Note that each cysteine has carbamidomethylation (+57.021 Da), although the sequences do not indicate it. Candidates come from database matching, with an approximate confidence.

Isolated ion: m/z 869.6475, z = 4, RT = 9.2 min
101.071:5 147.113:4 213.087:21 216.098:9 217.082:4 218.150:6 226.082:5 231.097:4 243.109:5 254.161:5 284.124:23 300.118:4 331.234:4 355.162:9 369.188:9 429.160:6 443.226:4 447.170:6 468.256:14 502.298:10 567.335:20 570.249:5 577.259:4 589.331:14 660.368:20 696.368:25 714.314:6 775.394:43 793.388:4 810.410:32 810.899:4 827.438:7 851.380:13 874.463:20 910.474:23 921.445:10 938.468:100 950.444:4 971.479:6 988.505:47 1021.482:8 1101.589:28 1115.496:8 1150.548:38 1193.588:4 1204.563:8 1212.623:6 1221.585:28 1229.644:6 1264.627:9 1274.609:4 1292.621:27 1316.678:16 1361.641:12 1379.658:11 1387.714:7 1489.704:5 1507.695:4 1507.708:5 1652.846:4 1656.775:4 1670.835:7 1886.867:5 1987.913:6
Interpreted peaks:
851.380: y7
1021.482: y9
714.314: y6
447.170: b4
1987.913: y18
429.160: b4-H2O
101.071: immonium Q
1886.867: y17
577.259: y5
300.118: b3-H2O
950.444: y8
217.082: b2
1656.775: y15
ID: SETEIPTCGSALNQTTESSQSFVAVHHSEEGR
Match confidence: 90%
Molecular formula: C142H223N43O57S
Monoisotopic mass: 3474.5594 Da
Explained intensity: 9%
Stretches of unproven order: S1-E2, T3-E4, I5-Q14, T16-E17, S18-V23, S28-R32

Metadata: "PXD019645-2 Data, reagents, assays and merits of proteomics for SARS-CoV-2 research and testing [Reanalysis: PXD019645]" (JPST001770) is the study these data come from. Proteolysis: trypsin. Source instrument: Orbitrap Fusion Lumos.